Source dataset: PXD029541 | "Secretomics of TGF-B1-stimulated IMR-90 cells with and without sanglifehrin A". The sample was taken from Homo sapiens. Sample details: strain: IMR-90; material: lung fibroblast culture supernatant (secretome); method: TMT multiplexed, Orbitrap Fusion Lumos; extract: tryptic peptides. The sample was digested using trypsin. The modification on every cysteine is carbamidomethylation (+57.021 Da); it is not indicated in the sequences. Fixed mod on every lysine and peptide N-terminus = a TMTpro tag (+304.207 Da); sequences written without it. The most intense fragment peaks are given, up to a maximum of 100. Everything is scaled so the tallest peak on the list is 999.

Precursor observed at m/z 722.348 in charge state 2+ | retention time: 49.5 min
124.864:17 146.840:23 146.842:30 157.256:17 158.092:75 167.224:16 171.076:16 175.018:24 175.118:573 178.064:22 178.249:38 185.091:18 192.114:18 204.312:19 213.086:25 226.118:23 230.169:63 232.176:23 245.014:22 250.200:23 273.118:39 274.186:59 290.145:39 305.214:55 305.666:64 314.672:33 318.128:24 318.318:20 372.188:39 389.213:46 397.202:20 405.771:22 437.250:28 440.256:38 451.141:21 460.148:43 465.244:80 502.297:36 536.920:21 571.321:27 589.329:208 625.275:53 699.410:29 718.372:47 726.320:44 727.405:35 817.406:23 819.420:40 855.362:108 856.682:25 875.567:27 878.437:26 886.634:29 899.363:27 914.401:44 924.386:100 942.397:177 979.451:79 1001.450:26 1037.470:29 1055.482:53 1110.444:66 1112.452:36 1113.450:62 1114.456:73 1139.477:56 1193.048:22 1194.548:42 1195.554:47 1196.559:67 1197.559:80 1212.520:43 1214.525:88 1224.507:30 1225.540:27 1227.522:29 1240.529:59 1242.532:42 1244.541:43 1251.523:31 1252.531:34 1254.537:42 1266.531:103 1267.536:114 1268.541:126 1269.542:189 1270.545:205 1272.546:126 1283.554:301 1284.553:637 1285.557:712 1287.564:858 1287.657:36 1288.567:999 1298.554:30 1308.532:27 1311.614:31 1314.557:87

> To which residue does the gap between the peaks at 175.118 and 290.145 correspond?
The separation is 115.027, consistent with asparagine (N) with deamidation at residue mass 115.027.

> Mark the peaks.
mz,ion
175.118,y(1)
290.145,y(2)
389.213,y(3)
502.297,y(4)
589.329,y(5)
718.372,y(6)
819.420,y(7)
979.451,y(8)
465.244,b(1)
625.275,b(2)
726.320,b(3)
855.362,b(4)
942.397,b(5)
1055.482,b(6)
158.092,y(1)-NH3
273.118,y(2)-NH3
372.188,y(3)-NH3
571.321,y(5)-H2O
924.386,b(5)-H2O
1037.470,b(6)-H2O
437.250,a(1)
914.401,a(5)
318.128,internal-TES
305.214,tag ion

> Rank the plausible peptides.
  CCTESLVN(+0.98)R (confidence 0.99)

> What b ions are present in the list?
b1, b2, b3, b4, b5 and b6.